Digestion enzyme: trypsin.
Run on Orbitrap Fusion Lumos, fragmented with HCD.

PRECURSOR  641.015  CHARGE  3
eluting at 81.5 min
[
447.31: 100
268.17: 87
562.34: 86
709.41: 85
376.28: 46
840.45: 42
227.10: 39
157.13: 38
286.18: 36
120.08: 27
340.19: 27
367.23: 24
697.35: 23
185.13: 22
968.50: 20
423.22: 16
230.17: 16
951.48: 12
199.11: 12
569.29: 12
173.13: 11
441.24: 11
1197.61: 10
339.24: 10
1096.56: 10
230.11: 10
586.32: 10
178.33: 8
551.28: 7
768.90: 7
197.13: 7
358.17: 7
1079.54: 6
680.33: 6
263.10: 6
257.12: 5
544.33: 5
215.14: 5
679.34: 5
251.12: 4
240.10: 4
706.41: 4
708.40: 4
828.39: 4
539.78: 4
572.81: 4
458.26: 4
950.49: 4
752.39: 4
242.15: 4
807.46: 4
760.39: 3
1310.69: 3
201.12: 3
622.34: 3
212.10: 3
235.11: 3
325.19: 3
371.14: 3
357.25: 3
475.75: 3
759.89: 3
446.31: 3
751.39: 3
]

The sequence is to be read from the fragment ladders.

Precursor: m/z 641.015; charge: 3+; neutral mass: 1920.023 Da.

y series read C-terminus first; origin at water plus a proton (19.018):
y1 376.28: +357.26 = K(+229.16)
y2 447.31: +71.03 = A
y3 562.34: +115.03 = D
y4 709.41: +147.07 = F
y5 840.45: +131.04 = M
y6 968.50: +128.05 = Q
y7 1096.56: +128.06 = Q
y8 1197.61: +101.05 = T
y9 1310.69: +113.08 = L/I
Remaining mass between the last y ion and MH+: 610.34 = an unassigned stretch

b ladder, starting at 1.007 for a proton, read from the N-terminus:
b2 185.13: +184.12 = a gap that may be A + L/I (this step gives no order)
b3 286.18: +101.05 = T

Between the cleavages of b 286.18 and y 1310.69, by the precursor mass: 325.17 = an unassigned stretch

Sequence with mass gaps: [184.12]T[325.17]LTQQMFDAK[TMT6plex]. Read L as L or I.

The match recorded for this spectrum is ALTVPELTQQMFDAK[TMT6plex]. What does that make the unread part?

- AL: calculated 184.121, observed 184.12
- VPE: calculated 325.164, observed 325.17
The peptide's calculated mass is 1920.023 Da.

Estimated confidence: 0.99
Peaks accounted for: F immonium = 120.08; a2 = 157.13; int(TV-CO) = 173.13; b2 = 185.13; int(VP) = 197.13; int(PE-CO) = 199.11; int(TV) = 201.12; int(TQ-H2O) = 212.10; int(LT) = 215.14; int(PE) = 227.10; int(TQ) = 230.11; whole tag = 230.17; int(FD-CO) = 235.11; int(QQ) = 257.12; int(FD) = 263.10; b3-H2O = 268.17; b3 = 286.18; int(PEL) = 340.19; int(TQQ) = 358.17; b4-H2O = 367.23; y1 = 376.28; int(PELT) = 441.24; y2 = 447.31; y6-H2O++ = 475.75; y7-H2O++ = 539.78; y3-H2O = 544.33; y3 = 562.34; int(PELTQ) = 569.29; int(PELTQQ) = 697.35; b7-H2O = 706.41; y4 = 709.41; y11-H2O++ = 759.89; y11-NH3++ = 760.39; y11++ = 768.90; b8-H2O = 807.46; y5 = 840.45; y6-H2O = 950.49; y6-NH3 = 951.48; y6 = 968.50; y7-NH3 = 1079.54; y7 = 1096.56; y8 = 1197.61; y9 = 1310.69